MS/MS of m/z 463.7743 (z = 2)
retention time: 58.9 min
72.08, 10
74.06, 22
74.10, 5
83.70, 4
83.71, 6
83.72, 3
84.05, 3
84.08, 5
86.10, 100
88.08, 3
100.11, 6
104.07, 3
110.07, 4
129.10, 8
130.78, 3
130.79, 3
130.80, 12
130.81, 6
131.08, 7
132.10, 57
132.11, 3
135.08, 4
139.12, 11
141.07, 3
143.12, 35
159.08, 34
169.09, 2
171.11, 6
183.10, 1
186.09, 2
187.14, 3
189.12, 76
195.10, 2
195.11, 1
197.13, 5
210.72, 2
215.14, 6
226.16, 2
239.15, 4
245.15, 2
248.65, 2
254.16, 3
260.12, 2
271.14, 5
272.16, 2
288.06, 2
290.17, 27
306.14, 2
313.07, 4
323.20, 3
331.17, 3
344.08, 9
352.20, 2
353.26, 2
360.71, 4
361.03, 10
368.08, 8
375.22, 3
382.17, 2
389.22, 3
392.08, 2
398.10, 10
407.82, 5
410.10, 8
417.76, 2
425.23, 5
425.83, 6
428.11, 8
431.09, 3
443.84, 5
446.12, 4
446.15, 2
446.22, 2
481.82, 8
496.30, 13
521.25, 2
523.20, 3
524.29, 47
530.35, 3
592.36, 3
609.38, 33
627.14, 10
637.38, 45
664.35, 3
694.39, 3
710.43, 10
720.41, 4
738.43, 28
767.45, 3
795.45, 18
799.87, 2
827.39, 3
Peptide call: RPNGVITGL
Probability correct: 99%
Could also be: nothing close
Modifications: none
Calculated mass: 925.5345 Da
Precursor mass error: -0.5 ppm
Matched intensity: 66%
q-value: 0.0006
Protein match: UAP56-interacting factor (FYTTD1, Q96QD9)
Residues: 97-105
Organism: Homo sapiens
Observed mass: 925.534 Da
Order taken from the database: R1-P2, N3-G4
Matched peaks: 86.10 [Imm-L/I]; 189.12 [y2]; 132.10 [y1]; 524.29 [b5]; 637.38 [b6]; 159.08 [int TG]; 609.38 [a6]; 738.43 [b7]; 290.17 [y3]; 74.06 [Imm-T]; 795.45 [b8]; 496.30 [a5]; 710.43 [a7]; 72.08 [Imm-V]; 131.08 [int TG-CO]; 215.14 [int IT]; 171.11 [y2-H2O]; 425.23 [b4]; 197.13 [int IT-H2O]; 360.71 [b7-H2O++]; 720.41 [b7-H2O]; 254.16 [b2]; 141.07 [int TG-H2O]; 187.14 [int IT-CO]; 767.45 [a8]; 389.22 [b8-H2O++]; 272.16 [y3-H2O]

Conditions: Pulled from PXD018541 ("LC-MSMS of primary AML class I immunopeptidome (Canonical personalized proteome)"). The sample analysed here came from Homo sapiens. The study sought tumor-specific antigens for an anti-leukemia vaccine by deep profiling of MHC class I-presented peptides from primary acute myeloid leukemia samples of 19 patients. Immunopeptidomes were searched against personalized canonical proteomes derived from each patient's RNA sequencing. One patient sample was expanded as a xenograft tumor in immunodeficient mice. Sample conditions: material: leukemic blasts; clinical group: acute myeloid leukemia; extract: MHC class I peptides. The peptides under study were measured in the absence of a protease digestion step. Instrument: Q Exactive HF.